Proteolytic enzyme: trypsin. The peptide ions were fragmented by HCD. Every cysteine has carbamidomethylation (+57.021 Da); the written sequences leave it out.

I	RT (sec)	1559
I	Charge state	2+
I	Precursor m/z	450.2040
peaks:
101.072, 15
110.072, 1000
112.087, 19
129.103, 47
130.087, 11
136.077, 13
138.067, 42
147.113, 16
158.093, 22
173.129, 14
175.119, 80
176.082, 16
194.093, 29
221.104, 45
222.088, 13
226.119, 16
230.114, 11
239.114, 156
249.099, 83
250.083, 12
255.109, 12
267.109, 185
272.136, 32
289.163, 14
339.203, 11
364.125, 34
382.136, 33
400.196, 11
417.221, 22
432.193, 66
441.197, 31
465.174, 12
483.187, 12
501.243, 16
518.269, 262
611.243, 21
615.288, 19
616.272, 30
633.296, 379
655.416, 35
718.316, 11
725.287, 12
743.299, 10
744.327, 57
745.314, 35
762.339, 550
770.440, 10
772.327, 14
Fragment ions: 175.119 y1+, 289.163 y2+, 417.221 y3+, 518.269 y4+, 633.296 y5+, 762.339 y6+, 267.109 b2+, 382.136 b3+, 483.187 b4+, 611.243 b5+, 725.287 b6+, 158.093 y1-NH3+, 272.136 y2-NH3+, 400.196 y3-NH3+, 501.243 y4-NH3+, 615.288 y5-H2O+, 616.272 y5-NH3+, 744.327 y6-H2O+, 745.314 y6-NH3+, 249.099 b2-H2O+, 364.125 b3-H2O+, 465.174 b4-H2O+, 239.114 a2+, 441.197 precursor-H2O++, 230.114 internal TQ, 101.072 imm. Q, 110.072 imm. H, 112.087 imm. R-NH3
Hits:
1) HEDTQNR (almost certain)
Modified residues: none
Theoretical neutral mass: 898.3893 Da
Precursor error: +4.6 ppm
Bonds covered: 6 of 6
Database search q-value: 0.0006
Measured neutral mass: 898.393 Da
Stretches of unproven order: none